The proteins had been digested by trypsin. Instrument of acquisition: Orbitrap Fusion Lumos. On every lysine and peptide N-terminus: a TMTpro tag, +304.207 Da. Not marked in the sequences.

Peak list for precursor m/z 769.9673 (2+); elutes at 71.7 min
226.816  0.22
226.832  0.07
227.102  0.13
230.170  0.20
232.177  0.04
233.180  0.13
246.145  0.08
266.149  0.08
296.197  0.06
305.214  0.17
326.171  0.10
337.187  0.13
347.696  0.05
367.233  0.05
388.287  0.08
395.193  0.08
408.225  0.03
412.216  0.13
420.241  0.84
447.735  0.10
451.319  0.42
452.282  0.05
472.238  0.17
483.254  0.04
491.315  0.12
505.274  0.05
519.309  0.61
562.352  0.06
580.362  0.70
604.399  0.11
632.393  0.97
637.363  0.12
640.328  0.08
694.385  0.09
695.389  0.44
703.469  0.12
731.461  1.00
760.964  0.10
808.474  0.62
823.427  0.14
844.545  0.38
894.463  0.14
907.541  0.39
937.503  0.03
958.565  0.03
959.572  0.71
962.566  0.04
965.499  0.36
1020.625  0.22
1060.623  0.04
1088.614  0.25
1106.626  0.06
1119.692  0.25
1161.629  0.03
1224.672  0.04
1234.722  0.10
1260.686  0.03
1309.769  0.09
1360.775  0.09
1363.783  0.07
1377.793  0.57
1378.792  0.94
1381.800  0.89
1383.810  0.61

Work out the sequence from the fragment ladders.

The uncharged mass of the precursor at m/z 769.9673 (2+) is 1537.920 Da.

y-ion ladder, read starting at the C-terminus, from H2O plus a proton (19.018):
y1 451.319: +432.301 = K(+304.21)
y2 580.362: +129.043 = E
y3 695.389: +115.027 = D
y4 808.474: +113.085 = L/I
y5 907.541: +99.067 = V
y6 1020.625: +113.084 = L/I
y7 1119.692: +99.067 = V
From the last y ion to the intact peptide (MH+): 419.24 = D with the terminal +304.21

b series, read from the N-terminus, beginning at a proton (1.007):
b1 420.241: +419.234 = D with the terminal +304.21
b2 519.309: +99.068 = V
b3 632.393: +113.084 = L/I
b4 731.461: +99.068 = V
b5 844.545: +113.084 = L/I
b6 959.572: +115.027 = D
b7 1088.614: +129.042 = E
Delta (MH+ - H2O - last b): 432.30 = K(+304.21)

DVLVLDEK, calculated mass 1537.921 Da, is the peptide that was matched. The masses do not tell L from I, so that choice is not read from the ladders.

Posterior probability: 0.99
Peak identities: 305.21 is intact tag, 420.24 is b1, 451.32 is y1, 491.32 is a2, 519.31 is b2, 562.35 is y2-H2O, 580.36 is y2, 604.40 is a3, 632.39 is b3, 695.39 is y3, 703.47 is a4, 731.46 is b4, 760.96 is precursor-H2O++, 808.47 is y4, 844.55 is b5, 907.54 is y5, 959.57 is b6, 1020.63 is y6, 1060.62 is a7, 1088.61 is b7, 1119.69 is y7